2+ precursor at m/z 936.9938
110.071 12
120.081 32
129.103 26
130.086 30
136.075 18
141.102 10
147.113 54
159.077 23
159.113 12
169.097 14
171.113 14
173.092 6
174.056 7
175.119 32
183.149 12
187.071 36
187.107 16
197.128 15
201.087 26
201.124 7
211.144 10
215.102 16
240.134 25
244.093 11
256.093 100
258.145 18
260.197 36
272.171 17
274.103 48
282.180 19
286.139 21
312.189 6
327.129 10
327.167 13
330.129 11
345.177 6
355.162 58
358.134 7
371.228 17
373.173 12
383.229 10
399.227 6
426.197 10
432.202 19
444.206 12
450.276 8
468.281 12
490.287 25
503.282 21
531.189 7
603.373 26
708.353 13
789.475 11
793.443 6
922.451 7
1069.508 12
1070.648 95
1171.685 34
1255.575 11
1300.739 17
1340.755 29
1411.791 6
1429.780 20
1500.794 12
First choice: DASVAEETPLASVITEIK
Conf.: confident, 99%
Modifications: none | Monoisotopic mass: 1871.9728 Da | Precursor error: +0.1 ppm | Share of listed intensity explained: 70% | Cleavages seen: 12 of 17 | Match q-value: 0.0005 | From protein: Claspin (LOC118275288, A0A9R0EW23) | Location: 1857-1874 | Observed mass: 1871.973 Da | Order not fixed by the main ion series: D1-A2, P9-A11, S12-V13, T15-E16
Explained peaks:
- 129.103: y1-H2O
- 130.086: y1-NH3
- 147.113: y1
- 159.077: a2
- 159.113: internal SV-CO
- 169.097: internal SV-H2O
- 171.113: internal VA
- 173.092: internal AE-CO
- 183.149: internal PL-CO
- 187.071: b2
- 187.107: internal SV
- 201.087: internal AE
- 211.144: internal PL
- 240.134: internal ASV-H2O
- 256.093: b3-H2O
- 258.145: internal ASV
- 260.197: y2
- 274.103: b3
- 282.180: internal PLA
- 330.129: internal AEE
- 345.177: a4
- 355.162: b4-H2O
- 371.228: y3-H2O
- 373.173: b4
- 383.229: internal TPLA
- 426.197: b5-H2O
- 444.206: b5
- 468.281: internal PLASV
- 490.287: y4
- 603.373: y5
- 789.475: y7
- 1070.648: y10
- 1171.685: y11
- 1300.739: y12
- 1429.780: y13

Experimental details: Species listed for the study: Spodoptera frugiperda and Trichoplusia ni. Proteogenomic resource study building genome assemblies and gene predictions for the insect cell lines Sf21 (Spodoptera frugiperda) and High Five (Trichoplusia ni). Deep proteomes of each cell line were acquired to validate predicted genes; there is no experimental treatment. The sample was digested using trypsin. Fragment m/z values are singly charged equivalents where a charge could be assigned, and as recorded otherwise.